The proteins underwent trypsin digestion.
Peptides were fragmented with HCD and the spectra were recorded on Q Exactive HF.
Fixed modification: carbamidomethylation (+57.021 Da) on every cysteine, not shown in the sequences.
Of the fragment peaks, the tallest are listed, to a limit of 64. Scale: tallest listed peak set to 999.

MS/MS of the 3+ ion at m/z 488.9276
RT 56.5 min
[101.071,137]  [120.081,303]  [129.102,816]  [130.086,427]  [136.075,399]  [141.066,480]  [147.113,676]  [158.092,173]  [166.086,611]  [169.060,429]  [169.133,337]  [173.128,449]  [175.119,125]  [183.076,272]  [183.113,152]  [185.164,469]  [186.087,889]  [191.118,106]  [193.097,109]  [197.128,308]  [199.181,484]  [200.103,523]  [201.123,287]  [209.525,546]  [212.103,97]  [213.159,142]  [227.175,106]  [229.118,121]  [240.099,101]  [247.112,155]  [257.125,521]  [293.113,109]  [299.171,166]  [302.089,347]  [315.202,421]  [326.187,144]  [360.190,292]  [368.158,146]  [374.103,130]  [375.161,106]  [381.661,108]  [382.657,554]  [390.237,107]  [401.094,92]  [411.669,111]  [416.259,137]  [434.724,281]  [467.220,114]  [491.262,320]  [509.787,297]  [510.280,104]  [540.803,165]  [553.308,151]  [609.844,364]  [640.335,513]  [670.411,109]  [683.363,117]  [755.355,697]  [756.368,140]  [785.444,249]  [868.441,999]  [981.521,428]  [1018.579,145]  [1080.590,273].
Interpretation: ANAQVILDSYKDK
Posterior probability: 99%
Modified residues: none
Formula: C64H105N17O22
Calculated monoisotopic mass: 1463.7620 Da
Precursor mass error: -0.7 ppm
Matched intensity: 58%
Cleavages seen: 10 of 12
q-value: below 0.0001
Neutral mass: 1463.761 Da
Peak identities: y1 147.113, y3 390.237, y4 553.308, y5 640.335, y6 755.355, y7 868.441, y7++ 434.724, y8 981.521, y8++ 491.262, y9 1080.590, y9++ 540.803, b2 186.087, b3 257.125, y1-H2O 129.102, y1-NH3 130.086, b2-NH3 169.060, b3-NH3 240.099, b4-NH3 368.158, b5-NH3 467.220, a2 158.092, int(VI-CO) 185.164, int(IL-CO) 199.181, int(AQ) 200.103, int(LD-CO) 201.123, int(VI) 213.159, int(IL) 227.175, int(LD) 229.118, int(AQV) 299.171, imm Q 101.071, imm Y 136.075